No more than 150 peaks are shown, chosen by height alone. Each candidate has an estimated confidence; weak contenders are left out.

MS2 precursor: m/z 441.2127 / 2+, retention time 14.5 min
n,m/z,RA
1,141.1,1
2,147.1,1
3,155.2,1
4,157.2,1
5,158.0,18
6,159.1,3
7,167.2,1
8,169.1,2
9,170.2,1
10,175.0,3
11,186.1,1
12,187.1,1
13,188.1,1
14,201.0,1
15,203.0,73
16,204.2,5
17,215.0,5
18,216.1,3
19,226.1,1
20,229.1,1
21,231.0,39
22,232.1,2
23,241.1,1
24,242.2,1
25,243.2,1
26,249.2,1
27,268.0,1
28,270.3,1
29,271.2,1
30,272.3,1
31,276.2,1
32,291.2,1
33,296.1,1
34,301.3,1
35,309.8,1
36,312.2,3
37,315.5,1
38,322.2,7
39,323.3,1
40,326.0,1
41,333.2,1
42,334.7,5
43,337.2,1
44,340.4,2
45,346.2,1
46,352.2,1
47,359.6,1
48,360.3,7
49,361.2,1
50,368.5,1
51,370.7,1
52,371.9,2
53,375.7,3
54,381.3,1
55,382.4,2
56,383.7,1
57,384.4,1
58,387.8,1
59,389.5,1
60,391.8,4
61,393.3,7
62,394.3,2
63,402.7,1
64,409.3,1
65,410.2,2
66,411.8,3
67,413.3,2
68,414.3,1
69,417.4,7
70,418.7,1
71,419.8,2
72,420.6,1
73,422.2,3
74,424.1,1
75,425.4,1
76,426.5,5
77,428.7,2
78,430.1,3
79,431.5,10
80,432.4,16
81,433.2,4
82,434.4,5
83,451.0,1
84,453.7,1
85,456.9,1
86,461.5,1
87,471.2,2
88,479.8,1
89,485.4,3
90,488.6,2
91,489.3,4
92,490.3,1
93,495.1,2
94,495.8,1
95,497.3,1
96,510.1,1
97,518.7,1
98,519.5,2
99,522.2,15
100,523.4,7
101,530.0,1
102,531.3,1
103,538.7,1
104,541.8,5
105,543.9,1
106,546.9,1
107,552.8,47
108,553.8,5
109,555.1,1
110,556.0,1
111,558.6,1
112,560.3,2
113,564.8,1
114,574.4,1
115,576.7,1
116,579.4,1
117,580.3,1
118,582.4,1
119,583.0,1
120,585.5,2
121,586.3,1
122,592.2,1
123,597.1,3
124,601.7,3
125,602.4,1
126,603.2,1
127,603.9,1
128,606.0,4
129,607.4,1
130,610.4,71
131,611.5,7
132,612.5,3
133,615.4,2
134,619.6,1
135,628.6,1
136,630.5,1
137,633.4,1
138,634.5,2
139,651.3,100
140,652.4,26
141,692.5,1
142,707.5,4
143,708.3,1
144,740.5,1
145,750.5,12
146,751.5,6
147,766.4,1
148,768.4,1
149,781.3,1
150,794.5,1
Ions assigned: 175.0 y1 +R, 322.2 y2 +F, 393.3 y3 +A, 522.2 y4 +E, 651.3 y5 +E, 750.5 y6 +V, 231.0 b2 +MV, 360.3 b3 +E, 489.3 b4 +E, 560.3 b5 +A, 707.5 b6 +F, 158.0 y1-NH3, 471.2 b4-H2O, 203.0 a2, 432.4 prec-H2O^2, 361.2 b3+i, 394.3 y3+i, 490.3 b4+i, 652.4 y5+i, 708.3 b6+i, 751.5 y6+i
Top candidate: MVEEAFR, probability 0.99
Calculated mass: 880.4113 Da
Share of listed intensity explained: 51%
Order not shown by the fragments: none

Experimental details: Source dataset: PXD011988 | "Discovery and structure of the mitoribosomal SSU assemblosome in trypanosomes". Species: Trypanosoma brucei brucei TREU927. Sample details: strain: TREU927; material: affinity-purified mitoribosomal small subunit assembly intermediate. Enzyme: trypsin. Measurements were performed with LTQ Orbitrap Elite as the instrument. Expect fragment mass errors of up to 0.5 m/z.